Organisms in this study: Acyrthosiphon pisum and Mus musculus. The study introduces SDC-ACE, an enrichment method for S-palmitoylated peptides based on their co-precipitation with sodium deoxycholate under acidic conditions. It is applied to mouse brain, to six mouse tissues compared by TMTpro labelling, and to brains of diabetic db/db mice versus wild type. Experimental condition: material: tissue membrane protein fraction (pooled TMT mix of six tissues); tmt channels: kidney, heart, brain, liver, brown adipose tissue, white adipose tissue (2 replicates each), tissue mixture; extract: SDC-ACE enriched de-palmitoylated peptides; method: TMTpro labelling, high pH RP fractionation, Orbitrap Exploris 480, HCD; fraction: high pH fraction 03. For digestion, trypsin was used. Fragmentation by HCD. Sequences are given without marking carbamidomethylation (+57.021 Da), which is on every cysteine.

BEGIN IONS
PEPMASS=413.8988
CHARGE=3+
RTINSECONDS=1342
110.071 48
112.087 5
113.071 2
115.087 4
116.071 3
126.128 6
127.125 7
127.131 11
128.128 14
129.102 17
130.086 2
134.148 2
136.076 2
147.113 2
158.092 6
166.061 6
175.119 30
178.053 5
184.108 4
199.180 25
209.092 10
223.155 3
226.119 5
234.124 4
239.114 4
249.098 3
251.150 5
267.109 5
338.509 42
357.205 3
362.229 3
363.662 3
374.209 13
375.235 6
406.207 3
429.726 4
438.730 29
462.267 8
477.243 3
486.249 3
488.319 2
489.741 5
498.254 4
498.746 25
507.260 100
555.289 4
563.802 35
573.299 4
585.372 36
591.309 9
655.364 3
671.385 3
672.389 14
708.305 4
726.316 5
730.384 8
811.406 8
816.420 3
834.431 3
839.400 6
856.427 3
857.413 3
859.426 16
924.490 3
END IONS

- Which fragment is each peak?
  175.12 is y_1+ | 375.24 is y_3+ | 462.27 is y_4+ | 591.31 is y_5+ | 374.21 is y_6++ | 438.73 is y_7++ | 507.26 is y_8++ | 338.51 is y_8+++ | 563.80 is y_9++ | 158.09 is y_1-NH3+ | 573.30 is y_5-H2O+ | 730.38 is y_6-NH3+ | 859.43 is y_7-NH3+ | 429.73 is y_7-H2O++ | 498.25 is y_8-H2O++ | 498.75 is y_8-NH3++ | 555.29 is y_9-NH3++ | 199.18 is a_2+ | 223.16 is int(IH-CO) | 239.11 is int(HE-CO) | 249.10 is int(HE-H2O) | 251.15 is int(IH) | 267.11 is int(HE) | 110.07 is Imm-H | 112.09 is Imm-R-NH3

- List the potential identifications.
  {"LIHERESSIR": 0.99}